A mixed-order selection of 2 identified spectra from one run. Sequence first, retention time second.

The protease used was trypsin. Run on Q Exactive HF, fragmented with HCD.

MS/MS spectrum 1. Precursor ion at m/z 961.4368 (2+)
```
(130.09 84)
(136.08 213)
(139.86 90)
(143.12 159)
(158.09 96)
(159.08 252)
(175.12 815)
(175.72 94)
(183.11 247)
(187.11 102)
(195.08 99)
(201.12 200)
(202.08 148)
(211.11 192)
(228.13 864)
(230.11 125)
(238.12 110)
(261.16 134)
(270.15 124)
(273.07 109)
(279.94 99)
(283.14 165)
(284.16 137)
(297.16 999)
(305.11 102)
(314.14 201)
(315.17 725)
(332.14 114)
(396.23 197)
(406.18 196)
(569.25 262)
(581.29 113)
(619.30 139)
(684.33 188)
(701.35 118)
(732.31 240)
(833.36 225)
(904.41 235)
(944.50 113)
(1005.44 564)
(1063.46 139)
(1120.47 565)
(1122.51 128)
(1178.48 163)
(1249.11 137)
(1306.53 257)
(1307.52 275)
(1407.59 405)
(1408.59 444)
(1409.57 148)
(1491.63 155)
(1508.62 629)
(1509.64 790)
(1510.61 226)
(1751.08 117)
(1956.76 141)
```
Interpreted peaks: 175.12 y1 +R, 406.18 y3 +C(+57.02)A, 569.25 y4 +Y, 732.31 y5 +Y, 833.36 y6 +T, 904.41 y7 +A, 1005.44 y8 +T, 1120.47 y9 +D, 1306.53 y10 +E(+57.02), 1407.59 y11 +T, 1508.62 y12 +T, 228.13 b2 +LN, 315.17 b3 +S, 158.09 y1-NH3, 1491.63 y12-NH3, 211.11 b2-NH3, 297.16 b3-H2O, 396.23 b4-H2O, 183.11 internal VT-H2O, 187.11 internal SV, 201.12 internal VT, 202.08 internal NS, 136.08 Imm-Y, 1408.59 y11 iso1
Putative IDs: {"LNSVTTE(+57.02)DTATYYC(+57.02)AR": "90%"}
Elution time: 17.6 minutes

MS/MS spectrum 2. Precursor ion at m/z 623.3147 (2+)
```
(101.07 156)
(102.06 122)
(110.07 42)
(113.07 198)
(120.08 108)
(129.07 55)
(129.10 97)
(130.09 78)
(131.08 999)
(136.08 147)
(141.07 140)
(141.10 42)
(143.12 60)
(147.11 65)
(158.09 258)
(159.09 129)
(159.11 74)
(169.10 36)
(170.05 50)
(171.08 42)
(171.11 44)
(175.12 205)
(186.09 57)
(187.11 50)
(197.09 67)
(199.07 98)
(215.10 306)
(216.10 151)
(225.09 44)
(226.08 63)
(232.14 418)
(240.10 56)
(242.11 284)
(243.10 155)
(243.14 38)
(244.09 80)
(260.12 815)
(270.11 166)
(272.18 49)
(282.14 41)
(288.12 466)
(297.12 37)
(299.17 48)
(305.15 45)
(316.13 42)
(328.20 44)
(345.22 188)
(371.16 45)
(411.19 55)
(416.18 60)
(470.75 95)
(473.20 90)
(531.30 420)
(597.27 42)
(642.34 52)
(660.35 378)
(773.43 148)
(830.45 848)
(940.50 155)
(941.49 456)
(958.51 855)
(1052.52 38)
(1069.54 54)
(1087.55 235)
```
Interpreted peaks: 175.12 y1 +R, 232.14 y2 +G, 345.22 y3 +I, 531.30 y4 +W, 660.35 y5 +E, 773.43 y6 +L, 830.45 y7 +G, 958.51 y8 +Q, 1087.55 y9 +E, 288.12 b2 +(+57.02)-TE, 416.18 b3 +Q, 473.20 b4 +G, 158.09 y1-NH3, 328.20 y3-NH3, 642.34 y5-H2O, 940.50 y8-H2O, 941.49 y8-NH3, 470.75 y8-H2O²⁺, 1069.54 y9-H2O, 270.11 b2-H2O, 131.08 a1, 260.12 a2, 143.12 internal GL-CO, 171.11 internal GL, 186.09 internal QG, 243.14 internal LE, 299.17 internal QGL, 316.13 internal EW, 101.07 Imm-Q, 102.06 Imm-E, 159.09 Imm-W
Putative IDs: {"(+57.02)-TEQGLEWIGR": "85%"}
Elution time: 21.7 minutes